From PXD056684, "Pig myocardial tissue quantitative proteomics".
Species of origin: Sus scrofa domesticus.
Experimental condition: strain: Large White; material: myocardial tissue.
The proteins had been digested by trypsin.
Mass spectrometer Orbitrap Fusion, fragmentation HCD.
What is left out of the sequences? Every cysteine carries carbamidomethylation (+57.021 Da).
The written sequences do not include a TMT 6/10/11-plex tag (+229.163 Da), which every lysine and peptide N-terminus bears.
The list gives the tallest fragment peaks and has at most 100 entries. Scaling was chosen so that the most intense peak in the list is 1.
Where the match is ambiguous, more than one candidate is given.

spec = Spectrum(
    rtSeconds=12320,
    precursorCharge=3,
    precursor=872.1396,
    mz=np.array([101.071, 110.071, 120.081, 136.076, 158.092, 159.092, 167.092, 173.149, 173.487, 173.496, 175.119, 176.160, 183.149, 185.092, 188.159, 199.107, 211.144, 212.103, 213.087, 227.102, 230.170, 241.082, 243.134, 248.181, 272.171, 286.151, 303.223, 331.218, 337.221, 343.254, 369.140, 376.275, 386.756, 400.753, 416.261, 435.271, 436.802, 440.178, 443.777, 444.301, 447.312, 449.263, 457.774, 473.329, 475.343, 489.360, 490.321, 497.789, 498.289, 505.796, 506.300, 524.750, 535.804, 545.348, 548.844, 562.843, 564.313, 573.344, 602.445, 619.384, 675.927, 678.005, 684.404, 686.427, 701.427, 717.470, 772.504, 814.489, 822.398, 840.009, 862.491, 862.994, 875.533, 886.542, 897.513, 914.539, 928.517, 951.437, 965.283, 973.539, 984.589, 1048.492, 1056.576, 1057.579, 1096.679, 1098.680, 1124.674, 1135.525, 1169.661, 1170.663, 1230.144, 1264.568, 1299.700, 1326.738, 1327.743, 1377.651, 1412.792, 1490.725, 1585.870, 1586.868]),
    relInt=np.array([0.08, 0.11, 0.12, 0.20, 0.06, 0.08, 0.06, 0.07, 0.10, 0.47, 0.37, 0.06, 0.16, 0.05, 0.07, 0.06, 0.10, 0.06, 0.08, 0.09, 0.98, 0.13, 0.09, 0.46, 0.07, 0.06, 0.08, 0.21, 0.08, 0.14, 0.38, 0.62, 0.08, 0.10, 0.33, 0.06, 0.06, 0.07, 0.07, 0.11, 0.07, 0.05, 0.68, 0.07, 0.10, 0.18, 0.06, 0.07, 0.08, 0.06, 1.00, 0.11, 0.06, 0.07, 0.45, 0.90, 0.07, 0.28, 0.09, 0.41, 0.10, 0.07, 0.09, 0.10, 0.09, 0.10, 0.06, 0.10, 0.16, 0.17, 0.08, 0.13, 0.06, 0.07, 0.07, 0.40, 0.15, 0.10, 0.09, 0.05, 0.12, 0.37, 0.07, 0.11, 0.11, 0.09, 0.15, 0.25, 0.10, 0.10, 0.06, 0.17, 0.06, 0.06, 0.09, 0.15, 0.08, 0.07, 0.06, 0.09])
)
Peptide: RPAFVNPLILESPEEEELFR 0.99
Modified residues: only the fixed ones
Formula: C117[13C]4H189N28[15N]O35
Precursor mass error: -1.4 ppm
Backbone bonds with an ion: 14 of 19
From protein: Acyl-CoA thioesterase 9 (ACOT9, A0A8W4FG64)
Location: 231-250
Protein's organism: Sus scrofa
Neutral mass: 2613.397 Da
Stretches of unproven order: R1-F4, L18-F19
Peak annotations: F immonium 120.081, y1-NH3 158.092, y1 175.119, tag ion 230.170, b5++ 400.753, y3 435.271, b6-NH3++ 449.263, b6++ 457.774, b7-NH3++ 497.789, b7-NH3++ isotope 498.289, b7++ 506.300, y8++ 524.750, b8++ 562.843, y4 564.313, b9++ 619.384, b10++ 675.927, b4-NH3 684.404, b4 701.427, y6 822.398, a6 886.542, b6-NH3 897.513, b6 914.539, y7 951.437, y8 1048.492, a8 1096.679, b8 1124.674, y9 1135.525, y10 1264.568, y11 1377.651, y12 1490.725
Likely also present: TLELQGLINDLQR (2+), giving y3 416.261, b2 444.301, b3 573.344, b4 686.427, b5 814.489, y8 928.517, b7 984.589, y9 1056.576, y10 1169.661, b10 1326.738